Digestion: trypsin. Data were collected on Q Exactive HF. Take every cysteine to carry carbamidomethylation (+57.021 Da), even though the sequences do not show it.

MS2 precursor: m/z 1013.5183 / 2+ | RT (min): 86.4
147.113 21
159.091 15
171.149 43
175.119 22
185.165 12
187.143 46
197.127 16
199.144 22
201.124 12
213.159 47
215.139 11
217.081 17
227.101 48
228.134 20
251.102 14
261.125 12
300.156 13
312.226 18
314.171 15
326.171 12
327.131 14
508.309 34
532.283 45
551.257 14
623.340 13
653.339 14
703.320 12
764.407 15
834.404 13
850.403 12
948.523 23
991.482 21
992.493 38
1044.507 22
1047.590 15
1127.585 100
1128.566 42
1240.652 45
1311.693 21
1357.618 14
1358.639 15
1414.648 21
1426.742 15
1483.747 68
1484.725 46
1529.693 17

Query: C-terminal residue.
Lysine [K].

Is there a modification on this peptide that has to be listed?
No, none to report.

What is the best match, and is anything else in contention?
#1 VVDTQGDALLPYMDTIFK, 99%

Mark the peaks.
147.113 [y1] | 508.309 [y4] | 623.340 [y5] | 1127.585 [y9] | 1240.652 [y10] | 1311.693 [y11] | 1426.742 [y12] | 1483.747 [y13] | 199.144 [b2] | 314.171 [b3] | 171.149 [a2] | 300.156 [int(DAL)]

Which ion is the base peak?
m/z 1127.585 represents y9, namely the last 9 residues (LPYMDTIFK), charge 1+.

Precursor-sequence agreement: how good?
Using the theoretical m/z of 1013.5137, one obtains an error of +4.5 ppm.

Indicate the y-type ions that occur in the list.
y1, y4, y5, y9, y10, y11, y12 and y13.

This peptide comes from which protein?
Proteasome activator complex subunit 4 (A0A7M7J081), residues 699 to 716.